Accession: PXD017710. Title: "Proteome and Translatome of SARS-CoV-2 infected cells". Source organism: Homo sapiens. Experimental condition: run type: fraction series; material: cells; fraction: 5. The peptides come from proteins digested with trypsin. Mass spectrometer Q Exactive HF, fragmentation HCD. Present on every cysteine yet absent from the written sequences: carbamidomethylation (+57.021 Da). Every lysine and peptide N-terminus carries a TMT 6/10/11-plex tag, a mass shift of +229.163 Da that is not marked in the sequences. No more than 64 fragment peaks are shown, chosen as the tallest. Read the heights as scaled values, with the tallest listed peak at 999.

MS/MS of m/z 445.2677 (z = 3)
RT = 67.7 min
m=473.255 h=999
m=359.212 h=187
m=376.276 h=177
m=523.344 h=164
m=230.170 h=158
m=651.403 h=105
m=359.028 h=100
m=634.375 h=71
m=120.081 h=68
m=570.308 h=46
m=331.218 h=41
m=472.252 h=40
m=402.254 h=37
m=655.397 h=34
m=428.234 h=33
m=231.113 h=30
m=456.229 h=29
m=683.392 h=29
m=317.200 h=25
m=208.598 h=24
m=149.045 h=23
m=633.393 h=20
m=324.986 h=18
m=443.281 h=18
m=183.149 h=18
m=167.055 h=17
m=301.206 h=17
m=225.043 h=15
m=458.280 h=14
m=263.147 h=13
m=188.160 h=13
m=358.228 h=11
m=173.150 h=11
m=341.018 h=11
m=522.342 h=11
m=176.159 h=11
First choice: ENPLQFK
Estimated confidence: almost certain, 99%
Modified residues: only the fixed ones; Molecular formula: C56[13C]8H102N12[15N]2O16; Calculated monoisotopic mass: 1332.7807 Da; Precursor mass error: +0.4 ppm; Intensity explained: 81%; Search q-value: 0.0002; Observed mass: 1332.781 Da
Peak assignments: b2 at 473.255 | b1 at 359.212 | y1 at 376.276 | y2 at 523.344 | intact tag at 230.170 | y3 at 651.403 | y3-NH3 at 634.375 | F immonium at 120.081 | b3 at 570.308 | a1 at 331.218 | a4 at 655.397 | b2-NH3 at 456.229 | b4 at 683.392 | y3-H2O at 633.393